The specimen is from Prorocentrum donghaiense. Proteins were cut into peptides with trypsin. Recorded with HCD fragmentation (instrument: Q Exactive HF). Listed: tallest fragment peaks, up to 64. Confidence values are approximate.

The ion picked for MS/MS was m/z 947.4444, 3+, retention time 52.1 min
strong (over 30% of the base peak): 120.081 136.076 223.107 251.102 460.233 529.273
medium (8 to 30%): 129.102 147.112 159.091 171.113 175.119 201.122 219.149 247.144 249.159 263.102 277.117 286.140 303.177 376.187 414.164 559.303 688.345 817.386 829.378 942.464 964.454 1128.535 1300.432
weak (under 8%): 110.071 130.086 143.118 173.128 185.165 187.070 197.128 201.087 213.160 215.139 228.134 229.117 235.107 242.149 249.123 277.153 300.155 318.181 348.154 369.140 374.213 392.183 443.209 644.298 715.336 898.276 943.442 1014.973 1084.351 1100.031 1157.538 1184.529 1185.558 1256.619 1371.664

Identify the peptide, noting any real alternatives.
* SYYIDGLGEEGWVDKWINADPEQR | 0.99

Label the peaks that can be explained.
529.273 (y4) | 136.076 (imm. Y) | 223.107 (a2) | 251.102 (b2) | 414.164 (b3) | 175.119 (y1) | 829.378 (y7) | 303.177 (y2) | 249.159 (internal YI-28) | 159.091 (imm. W) | 1128.535 (y9) | 942.464 (y8) | 201.122 (internal ID-28) | 171.113 (internal GL) | 286.140 (internal IDG) | 143.118 (internal GL-28) | 1014.973 (y17^2) | 1371.664 (y11) | 392.183 (internal YID) | 644.298 (y5) | 1157.538 (y20^2) | 1100.031 (y19^2) | 300.155 (internal LGE) | 715.336 (y6) | 229.117 (internal ID) | 187.070 (internal GE) | 228.134 (internal IN) | 277.153 (internal YI)